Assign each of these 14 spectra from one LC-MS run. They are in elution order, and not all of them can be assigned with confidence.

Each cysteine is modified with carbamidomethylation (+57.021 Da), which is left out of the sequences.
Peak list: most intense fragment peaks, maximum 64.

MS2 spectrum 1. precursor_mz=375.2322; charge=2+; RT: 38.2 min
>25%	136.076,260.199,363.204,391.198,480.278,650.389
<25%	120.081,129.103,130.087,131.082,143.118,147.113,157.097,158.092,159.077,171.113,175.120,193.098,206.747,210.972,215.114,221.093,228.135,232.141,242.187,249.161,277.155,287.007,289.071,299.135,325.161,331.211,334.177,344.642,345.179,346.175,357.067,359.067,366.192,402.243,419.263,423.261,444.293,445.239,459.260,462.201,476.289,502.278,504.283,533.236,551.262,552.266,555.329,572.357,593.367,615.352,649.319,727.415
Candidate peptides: {"VGLGYIK": "99%"}
Modifications: none | Calculated monoisotopic mass: 748.4483 Da | Residues the ladder does not order: none
Fragment assignments: 650.39 y6, 480.28 y4, 136.08 Imm-Y, 260.20 y2, 391.20 internal GLGY, 593.37 y5, 147.11 y1, 129.10 a2, 334.18 internal LGY, 228.14 internal GLG, 157.10 b2, 193.10 internal GY-28, 130.09 y1-17, 423.26 y3, 242.19 a3, 143.12 internal GL-28, 221.09 internal GY, 249.16 internal YI-28, 171.11 internal GL, 277.16 internal YI

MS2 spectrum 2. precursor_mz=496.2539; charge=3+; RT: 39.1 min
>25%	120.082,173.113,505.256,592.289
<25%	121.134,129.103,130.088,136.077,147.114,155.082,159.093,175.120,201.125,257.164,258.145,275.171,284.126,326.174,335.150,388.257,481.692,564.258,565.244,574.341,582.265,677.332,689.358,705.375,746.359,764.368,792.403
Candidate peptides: {"QHSGTALSLSGICR": "99%"}
Modifications: only the fixed ones | Calculated monoisotopic mass: 1485.7358 Da | Residues the ladder does not order: Q1-A6, G11-I12
Fragment assignments: 592.29 y5, 505.26 y4, 792.40 y7, 258.15 internal LSG, 175.12 y1, 582.27 b6, 705.38 y6, 564.26 b6-18, 335.15 y2, 201.13 internal LS, 764.37 b8-18, 565.24 b6-17, 677.33 b7-18

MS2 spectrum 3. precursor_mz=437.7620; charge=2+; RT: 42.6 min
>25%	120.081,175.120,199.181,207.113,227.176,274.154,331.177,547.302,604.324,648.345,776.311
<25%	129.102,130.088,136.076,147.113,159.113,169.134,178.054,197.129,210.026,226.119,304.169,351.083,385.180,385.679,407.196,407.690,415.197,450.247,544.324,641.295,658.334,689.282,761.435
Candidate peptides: {"LLTPQFR": "99%"}
Modifications: none | Calculated monoisotopic mass: 873.5072 Da | Residues the ladder does not order: Q5-F6
Fragment assignments: 547.30 y4, 199.18 a2, 648.35 y5, 227.18 b2, 274.15 y4^2, 120.08 Imm-F, 175.12 y1, 450.25 y3, 761.44 y6, 226.12 internal PQ

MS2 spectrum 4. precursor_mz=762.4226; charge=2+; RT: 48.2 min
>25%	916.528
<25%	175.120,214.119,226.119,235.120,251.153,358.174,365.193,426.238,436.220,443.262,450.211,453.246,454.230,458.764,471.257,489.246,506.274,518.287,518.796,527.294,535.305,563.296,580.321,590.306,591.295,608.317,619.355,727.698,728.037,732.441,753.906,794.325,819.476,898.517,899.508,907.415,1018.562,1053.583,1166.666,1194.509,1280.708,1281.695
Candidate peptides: {"GSVNLHPSLLPAYR": "99%"}
Modifications: none | Calculated monoisotopic mass: 1522.8256 Da | Residues the ladder does not order: G1-V3, P11-Y13
Fragment assignments: 916.53 y8, 1053.58 y9, 608.32 b6, 580.32 a6, 506.27 y4, 819.48 y7, 518.29 y9-18^2, 358.17 b4, 471.26 b5, 527.29 y9^2, 175.12 y1, 489.25 y4-17, 1166.67 y10, 591.30 b6-17, 1018.56 b10, 443.26 a5, 590.31 b6-18, 753.91 prec-17^2, 454.23 b5-17, 214.12 internal VN, 226.12 b3-18, 619.36 y5, 1280.71 y11, 899.51 y8-17, 458.76 y8^2, 898.52 y8-18, 732.44 y6, 453.25 b9^2, 365.19 internal NLH, 251.15 internal LH, 235.12 internal HP

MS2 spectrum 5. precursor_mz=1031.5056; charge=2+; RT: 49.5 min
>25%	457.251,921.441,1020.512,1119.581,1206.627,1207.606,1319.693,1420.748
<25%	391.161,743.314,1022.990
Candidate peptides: {"NFENHTISVVYSVDQGPR": "90%"}
Modifications: none | Calculated monoisotopic mass: 2060.9916 Da | Residues the ladder does not order: N1-E3, N4-H5, Y11-D14, Q15-R18
Fragment assignments: 1206.63 y11, 457.25 y4, 1420.75 y13, 921.44 y8, 1319.69 y12, 1119.58 y10, 1020.51 y9, 1022.99 prec-17^2, 391.16 b3, 743.31 b6

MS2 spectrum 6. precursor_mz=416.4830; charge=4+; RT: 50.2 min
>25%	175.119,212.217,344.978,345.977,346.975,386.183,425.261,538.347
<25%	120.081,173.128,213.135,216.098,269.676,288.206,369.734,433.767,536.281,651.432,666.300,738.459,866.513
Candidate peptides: {"TFHPGGSLGASLIHIR": "99%"}
Modifications: none | Calculated monoisotopic mass: 1661.9002 Da | Residues the ladder does not order: T1-H3, P4-L8, G9-A10
Fragment assignments: 175.12 y1, 425.26 y3, 538.35 y4, 386.18 b3, 213.14 y3^2, 120.08 Imm-F, 269.68 y4^2, 738.46 y6, 433.77 y8^2, 216.10 internal GAS, 651.43 y5, 369.73 y6^2, 666.30 b7-18, 866.51 y8, 288.21 y2

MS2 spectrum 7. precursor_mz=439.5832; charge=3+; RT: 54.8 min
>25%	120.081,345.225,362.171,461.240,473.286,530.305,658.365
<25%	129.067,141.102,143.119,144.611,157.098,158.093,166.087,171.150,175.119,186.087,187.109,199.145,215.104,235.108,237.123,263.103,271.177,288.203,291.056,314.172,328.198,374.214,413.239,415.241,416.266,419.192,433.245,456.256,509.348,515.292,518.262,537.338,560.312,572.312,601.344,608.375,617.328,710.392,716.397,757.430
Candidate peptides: {"FDVVVVGAGGAGLR": "99%"}
Modifications: none | Calculated monoisotopic mass: 1315.7248 Da | Residues the ladder does not order: F1-D2
Fragment assignments: 530.31 y6, 658.37 y8, 120.08 Imm-F, 362.17 b3, 345.23 y3, 461.24 b4, 473.29 y5, 175.12 y1, 416.27 y4, 199.15 internal VV, 601.34 y7, 560.31 b5, 263.10 b2, 171.15 internal VV-28, 328.20 y3-17, 757.43 y9, 314.17 internal DVV, 433.25 a4, 129.07 internal GA, 413.24 internal DVVV, 271.18 y2-17, 716.40 b7, 158.09 y1-17, 186.09 internal GAG, 157.10 internal VG, 235.11 a2, 187.11 internal DV-28, 215.10 internal DV, 456.26 y5-17, 288.20 y2

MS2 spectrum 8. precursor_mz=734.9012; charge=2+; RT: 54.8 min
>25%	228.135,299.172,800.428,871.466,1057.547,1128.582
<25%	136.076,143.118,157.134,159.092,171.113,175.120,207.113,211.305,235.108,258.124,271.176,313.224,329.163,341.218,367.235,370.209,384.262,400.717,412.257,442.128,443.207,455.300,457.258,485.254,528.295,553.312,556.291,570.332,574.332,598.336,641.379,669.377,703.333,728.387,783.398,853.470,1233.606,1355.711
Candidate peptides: {"IGGIAWAPEVTAQR": "99%"}
Modifications: none | Calculated monoisotopic mass: 1467.7834 Da | Residues the ladder does not order: P8-E9, V10-Q13
Fragment assignments: 800.43 y7, 871.47 y8, 1057.55 y9, 1128.58 y10, 228.14 b3, 299.17 internal GGIA, 313.22 a4, 143.12 a2, 258.12 internal AW, 574.33 y5, 384.26 a5, 175.12 y1, 457.26 y4-18, 669.38 b7, 171.11 b2, 783.40 y7-17, 641.38 a7, 412.26 b5, 329.16 internal AWA, 598.34 b6, 400.72 y7^2, 1355.71 y13, 159.09 Imm-W, 341.22 b4

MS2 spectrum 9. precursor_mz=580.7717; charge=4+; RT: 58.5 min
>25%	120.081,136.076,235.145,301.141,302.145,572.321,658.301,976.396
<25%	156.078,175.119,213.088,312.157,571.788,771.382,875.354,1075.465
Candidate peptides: {"IEMHFLPDVYVTCDVCHGK": "90%"}
Modifications: only the fixed ones | Calculated monoisotopic mass: 2319.0486 Da | Residues the ladder does not order: I1-F5, P7-Y10, C13-K19
Fragment assignments: 136.08 Imm-Y, 976.40 y8, 120.08 Imm-F, 658.30 b5, 213.09 internal PD, 771.38 b6, 875.35 y7, 1075.47 y9, 312.16 internal PDV

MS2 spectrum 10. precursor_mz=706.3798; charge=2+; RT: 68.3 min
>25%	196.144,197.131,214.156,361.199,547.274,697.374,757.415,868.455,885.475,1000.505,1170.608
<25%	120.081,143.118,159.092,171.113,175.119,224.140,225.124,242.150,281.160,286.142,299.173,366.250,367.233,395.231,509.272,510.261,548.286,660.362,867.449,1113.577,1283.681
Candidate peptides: {"QLGLDQPLWWR": "99%"}
Modifications: none | Calculated monoisotopic mass: 1410.7408 Da | Residues the ladder does not order: none
Fragment assignments: 757.42 y5, 1170.61 y9, 885.48 y6, 697.37 prec-18^2, 1000.51 y7, 214.16 a2, 361.20 y2, 868.46 y6-17, 547.27 y3, 175.12 y1, 509.27 b5-18, 224.14 b2-18, 242.15 b2, 510.26 b5-17, 286.14 internal GLD, 225.12 b2-17, 159.09 Imm-W, 143.12 internal LG-28, 299.17 b3, 660.36 y4, 1113.58 y8, 281.16 b3-18, 171.11 internal LG, 395.23 b4-17, 1283.68 y10, 548.29 y8-18^2

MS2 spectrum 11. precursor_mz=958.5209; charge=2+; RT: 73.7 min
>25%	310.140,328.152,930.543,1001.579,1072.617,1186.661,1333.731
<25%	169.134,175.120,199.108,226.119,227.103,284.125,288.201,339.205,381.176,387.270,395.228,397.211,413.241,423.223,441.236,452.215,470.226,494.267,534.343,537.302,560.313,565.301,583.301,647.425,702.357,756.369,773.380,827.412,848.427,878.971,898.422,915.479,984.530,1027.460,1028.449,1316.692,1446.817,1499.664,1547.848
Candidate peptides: {"AAPETIFNAAPGEIFVLR": "99%"}
Modifications: none | Calculated monoisotopic mass: 1915.0203 Da | Residues the ladder does not order: A1-E4, P11-E13
Fragment assignments: 930.54 y8, 1333.73 y12, 1001.58 y9, 1186.66 y11, 310.14 internal PET-18, 1072.62 y10, 328.15 internal PET, 227.10 internal PE, 1446.82 y13, 565.30 b6-18, 647.43 y5, 1547.85 y14, 175.12 y1, 199.11 internal PE-28, 441.24 internal PETI, 452.22 b5-18, 1316.69 y12-17, 284.13 internal PGE, 470.23 b5, 534.34 y4, 397.21 internal PGEI, 226.12 internal APG, 387.27 y3, 878.97 y16-17^2, 288.20 y2

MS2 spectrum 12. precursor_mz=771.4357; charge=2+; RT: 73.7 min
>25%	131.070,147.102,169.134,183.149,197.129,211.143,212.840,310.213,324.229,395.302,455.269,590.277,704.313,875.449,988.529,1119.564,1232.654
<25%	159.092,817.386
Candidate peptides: {"VPIIMLTAIADAADK": "90%"}
Modifications: none | Calculated monoisotopic mass: 1540.8535 Da | Residues the ladder does not order: V1-P2, T7-I9, A10-K15
Fragment assignments: 1119.56 y11, 1232.65 y12, 211.14 internal PI, 875.45 y9, 197.13 b2, 310.21 b3, 169.13 a2, 988.53 y10, 324.23 internal PII, 183.15 internal PI-28, 590.28 y6, 455.27 internal PIIM

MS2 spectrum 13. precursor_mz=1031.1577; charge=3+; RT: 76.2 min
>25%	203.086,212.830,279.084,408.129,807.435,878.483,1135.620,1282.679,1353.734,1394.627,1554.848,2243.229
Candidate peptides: {"M[Oxidation]METGEGIDWATAESLAFGSLAVEGHPIR": "60%", "MM[Oxidation]ETGEGIDWATAESLAFGSLAVEGHPIR": "25%"}
Positional isomers that this scan does not fully resolve.
Fragment assignments for the first candidate: 1282.68 y12, 1135.62 y11, 1353.73 y13, 878.48 y8, 408.13 b3, 279.08 b2, 807.44 y7

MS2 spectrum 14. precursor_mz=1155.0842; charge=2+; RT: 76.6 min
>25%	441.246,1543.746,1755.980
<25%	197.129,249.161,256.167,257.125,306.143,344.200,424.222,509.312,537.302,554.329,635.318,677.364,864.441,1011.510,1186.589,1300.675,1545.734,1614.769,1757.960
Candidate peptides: {"YIFGTLAPASNYFGSTVEMLK": "90%"}
Modifications: none | Calculated monoisotopic mass: 2308.1450 Da | Residues the ladder does not order: Y1-F3, G4-L6, P8-Y12, G14-K21
Fragment assignments: 1543.75 y14, 1614.77 y15, 864.44 y8, 424.22 b3, 1011.51 y9, 249.16 a2, 306.14 internal FGT, 677.36 b6-18

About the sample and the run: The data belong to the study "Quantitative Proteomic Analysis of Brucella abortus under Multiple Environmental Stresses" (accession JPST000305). The biological material was derived from Brucella abortus. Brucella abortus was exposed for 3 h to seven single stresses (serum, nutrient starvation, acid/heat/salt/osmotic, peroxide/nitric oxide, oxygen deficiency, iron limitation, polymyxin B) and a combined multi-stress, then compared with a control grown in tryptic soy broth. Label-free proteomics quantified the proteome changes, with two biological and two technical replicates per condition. Conditions of this sample: strain: 104-M; material: cells. The digestion used trypsin. Instrument: Q Exactive.